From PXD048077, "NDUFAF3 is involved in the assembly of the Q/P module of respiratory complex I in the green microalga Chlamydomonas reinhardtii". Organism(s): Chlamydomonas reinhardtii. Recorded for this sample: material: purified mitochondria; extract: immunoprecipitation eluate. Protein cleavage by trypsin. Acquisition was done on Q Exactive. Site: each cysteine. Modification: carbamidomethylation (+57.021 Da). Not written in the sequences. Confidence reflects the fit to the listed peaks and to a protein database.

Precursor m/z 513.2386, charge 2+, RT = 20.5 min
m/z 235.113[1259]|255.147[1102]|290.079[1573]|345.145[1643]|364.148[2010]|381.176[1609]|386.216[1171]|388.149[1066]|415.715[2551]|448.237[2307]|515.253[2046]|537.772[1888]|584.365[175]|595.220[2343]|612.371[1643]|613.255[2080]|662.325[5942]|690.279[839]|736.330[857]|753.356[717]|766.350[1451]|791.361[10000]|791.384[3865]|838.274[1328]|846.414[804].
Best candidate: AYEFEPGGR [confident, 99%]
Modifications: none
Theoretical neutral mass: 1024.4614 Da
Mass error: +1.2 ppm
Cleavages seen: 4 of 8
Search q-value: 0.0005
From protein: S5 DRBM domain-containing protein (CHLRE_09g407100v5, A0A2K3DFB5)
Residues: 104-112
Fragment assignments: 364.15 [b3]; 386.22 [y4]; 515.25 [y5]; 662.33 [y6]; 791.36 [y7]